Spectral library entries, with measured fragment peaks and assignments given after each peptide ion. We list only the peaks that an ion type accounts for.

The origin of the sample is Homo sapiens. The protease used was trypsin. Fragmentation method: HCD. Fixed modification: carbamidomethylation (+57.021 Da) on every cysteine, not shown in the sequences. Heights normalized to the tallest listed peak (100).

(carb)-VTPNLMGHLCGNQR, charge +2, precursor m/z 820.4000
115.087	13	a1
129.112	6	immonium R
143.082	53	b1
175.119	28	y1
226.119	9	b2-H2O
244.130	7	b2
303.177	6	y2
325.187	62	PNL internal
474.242	27	y4
634.273	49	y5
690.319	12	y12-NH3++
698.834	32	y12++
699.335	40	y12++ isotope
747.359	45	y6
749.346	12	y13++
884.411	15	y7
941.436	100	y8
1072.474	72	y9
1185.560	26	y10
1396.655	29	y12
1397.658	33	y12 isotope
Confidence: 0.90